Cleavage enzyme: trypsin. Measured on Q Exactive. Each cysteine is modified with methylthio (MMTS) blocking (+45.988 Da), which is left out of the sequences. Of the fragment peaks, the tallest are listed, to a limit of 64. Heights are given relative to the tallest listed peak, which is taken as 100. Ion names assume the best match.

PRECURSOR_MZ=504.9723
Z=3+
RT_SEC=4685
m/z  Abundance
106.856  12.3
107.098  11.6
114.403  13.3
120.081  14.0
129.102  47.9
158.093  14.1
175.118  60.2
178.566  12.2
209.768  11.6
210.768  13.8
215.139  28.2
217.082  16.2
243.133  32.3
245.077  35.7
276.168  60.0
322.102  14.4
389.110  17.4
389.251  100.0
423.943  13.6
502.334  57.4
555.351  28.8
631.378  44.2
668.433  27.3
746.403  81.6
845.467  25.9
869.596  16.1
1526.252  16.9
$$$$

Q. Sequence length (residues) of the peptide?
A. The peptide has 13 residues.

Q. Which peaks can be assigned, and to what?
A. 389.251: y3, 746.403: y6, 175.118: y1, 276.168: y2, 502.334: y4, 631.378: y5, 245.077: int(DE), 243.133: int(LE), 555.351: b5, 215.139: int(IT), 668.433: b6, 845.467: y7, 217.082: int(DE-CO), 158.093: y1-NH3

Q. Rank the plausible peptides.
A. AKLELLVDELITR
How sure: very likely, 95%

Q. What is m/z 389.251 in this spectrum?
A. mz=389.251; ion=y3; description=the last 3 residues (ITR), charge 1+

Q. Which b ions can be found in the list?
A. b5 and b6.